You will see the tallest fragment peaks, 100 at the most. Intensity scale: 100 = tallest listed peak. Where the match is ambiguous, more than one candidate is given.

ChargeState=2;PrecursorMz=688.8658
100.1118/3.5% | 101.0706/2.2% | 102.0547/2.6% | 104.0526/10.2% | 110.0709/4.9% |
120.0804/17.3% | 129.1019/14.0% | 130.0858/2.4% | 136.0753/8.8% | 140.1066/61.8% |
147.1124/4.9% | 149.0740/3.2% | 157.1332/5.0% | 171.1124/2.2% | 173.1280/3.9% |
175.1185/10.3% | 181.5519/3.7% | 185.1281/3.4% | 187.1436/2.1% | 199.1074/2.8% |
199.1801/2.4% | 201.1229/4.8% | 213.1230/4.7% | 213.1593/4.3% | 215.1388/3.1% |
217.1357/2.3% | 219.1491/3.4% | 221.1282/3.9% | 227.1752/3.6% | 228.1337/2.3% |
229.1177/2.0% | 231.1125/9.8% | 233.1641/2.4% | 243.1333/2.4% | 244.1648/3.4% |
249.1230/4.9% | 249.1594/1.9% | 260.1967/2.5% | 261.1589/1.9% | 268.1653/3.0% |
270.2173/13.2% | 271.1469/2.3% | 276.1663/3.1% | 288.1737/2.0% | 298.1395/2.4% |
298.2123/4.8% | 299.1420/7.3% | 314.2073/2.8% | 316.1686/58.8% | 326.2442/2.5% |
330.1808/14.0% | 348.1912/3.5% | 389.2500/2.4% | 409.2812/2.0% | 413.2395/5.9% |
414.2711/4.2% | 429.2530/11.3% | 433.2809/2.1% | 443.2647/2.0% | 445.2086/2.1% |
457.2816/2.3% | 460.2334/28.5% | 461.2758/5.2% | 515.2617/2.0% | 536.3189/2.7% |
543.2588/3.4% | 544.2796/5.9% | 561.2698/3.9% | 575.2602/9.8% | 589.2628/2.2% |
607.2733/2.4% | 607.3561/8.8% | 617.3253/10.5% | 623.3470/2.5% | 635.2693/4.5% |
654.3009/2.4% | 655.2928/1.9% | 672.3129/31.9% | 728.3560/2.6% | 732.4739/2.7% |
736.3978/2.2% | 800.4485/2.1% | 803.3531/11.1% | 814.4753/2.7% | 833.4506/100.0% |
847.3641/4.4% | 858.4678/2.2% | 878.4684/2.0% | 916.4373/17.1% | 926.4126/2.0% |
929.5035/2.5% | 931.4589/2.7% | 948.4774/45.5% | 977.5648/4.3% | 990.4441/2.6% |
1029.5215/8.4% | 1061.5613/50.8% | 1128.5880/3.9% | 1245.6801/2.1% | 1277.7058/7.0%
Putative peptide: MK(prop)IDPEAFITR
Match confidence: highly likely
Also possible: n/a
Modifications: propionylation on K2
Precursor mass error: +0.1 ppm
Cleavages seen: 10 of 10
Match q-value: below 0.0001
Observed mass: 1375.717 Da
Order not fixed by the main ion series: none
Peaks accounted for: 175.1185 y1, 276.1663 y2, 389.2500 y3, 536.3189 y4, 607.3561 y5, 736.3978 y6, 833.4506 y7, 948.4774 y8, 1061.5613 y9, 1245.6801 y10, 623.3470 y10²⁺, 316.1686 b2, 429.2530 b3, 544.2796 b4, 931.4589 y8-NH3, 299.1420 b2-NH3, 288.1737 a2, 187.1436 internal-IT-CO, 201.1229 internal-ID-CO, 215.1388 internal-IT, 229.1177 internal-ID, 233.1641 internal-FI-CO, 261.1589 internal-FI, 270.2173 internal-K(prop)I-CO, 298.1395 internal-PEA, 298.2123 internal-K(prop)I, 413.2395 internal-K(prop)ID, 445.2086 internal-PEAF, 102.0547 Imm-E, 104.0526 Imm-M, 120.0804 Imm-F

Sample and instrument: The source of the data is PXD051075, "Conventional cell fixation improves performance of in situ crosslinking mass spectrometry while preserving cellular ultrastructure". Organisms in this study: Escherichia coli and Homo sapiens. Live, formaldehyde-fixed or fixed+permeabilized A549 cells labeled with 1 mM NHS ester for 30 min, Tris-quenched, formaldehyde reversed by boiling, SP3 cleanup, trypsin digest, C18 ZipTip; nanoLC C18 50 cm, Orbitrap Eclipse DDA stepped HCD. Sample details: strain: A549; material: cells; treatment: 4% formaldehyde fixation; dose: 1 mM labeling reagent; time: 30 min labeling; medium: Ham's F-12K with 10% FBS. Digestion protease: trypsin. Tandem mass spectra were obtained on Orbitrap Eclipse by means of HCD fragmentation.